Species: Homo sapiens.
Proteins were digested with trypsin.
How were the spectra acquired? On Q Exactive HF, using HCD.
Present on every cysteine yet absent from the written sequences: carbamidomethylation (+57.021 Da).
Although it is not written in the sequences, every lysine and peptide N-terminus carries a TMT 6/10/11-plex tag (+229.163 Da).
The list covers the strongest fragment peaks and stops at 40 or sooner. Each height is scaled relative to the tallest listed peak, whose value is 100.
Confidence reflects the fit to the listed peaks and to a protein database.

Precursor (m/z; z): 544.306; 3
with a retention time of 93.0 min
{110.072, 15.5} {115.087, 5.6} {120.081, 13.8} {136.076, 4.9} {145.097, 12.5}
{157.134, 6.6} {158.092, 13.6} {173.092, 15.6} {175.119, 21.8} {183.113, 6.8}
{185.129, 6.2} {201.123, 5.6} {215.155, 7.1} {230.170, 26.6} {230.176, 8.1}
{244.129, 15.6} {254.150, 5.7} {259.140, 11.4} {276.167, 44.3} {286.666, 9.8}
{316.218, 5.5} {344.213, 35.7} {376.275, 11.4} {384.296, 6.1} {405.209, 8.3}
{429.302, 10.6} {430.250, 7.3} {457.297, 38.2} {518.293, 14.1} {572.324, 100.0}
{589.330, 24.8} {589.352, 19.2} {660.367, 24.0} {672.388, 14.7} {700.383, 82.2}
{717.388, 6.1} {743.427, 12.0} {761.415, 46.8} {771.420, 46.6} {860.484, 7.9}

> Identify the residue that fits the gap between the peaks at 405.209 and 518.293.
Gap 113.084: leucine or isoleucine (L/I), residue mass 113.084.

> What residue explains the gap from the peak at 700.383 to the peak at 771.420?
The gap amounts to 71.037; the matching residue is alanine (A) at residue mass 71.037.

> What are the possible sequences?
NIDQAVTAALETR (99%)

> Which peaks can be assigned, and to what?
175.119: y(1) +R; 276.167: y(2) +T; 405.209: y(3) +E; 518.293: y(4) +L; 589.330: y(5) +A; 660.367: y(6) +A; 761.415: y(7) +T; 860.484: y(8) +V; 344.213: b(1) +N; 457.297: b(2) +I; 572.324: b(3) +D; 700.383: b(4) +Q; 771.420: b(5) +A; 158.092: y(1)-NH3; 259.140: y(2)-NH3; 316.218: a(1); 429.302: a(2); 672.388: a(4); 743.427: a(5); 145.097: int. TA-CO; 157.134: int. AL-CO; 173.092: int. TA; 183.113: int. VT-H2O; 185.129: int. AL; 201.123: int. VT; 244.129: int. TAA; 230.170: cleaved tag

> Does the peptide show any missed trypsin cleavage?
No site was missed.

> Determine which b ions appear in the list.
b1, b2, b3, b4 and b5.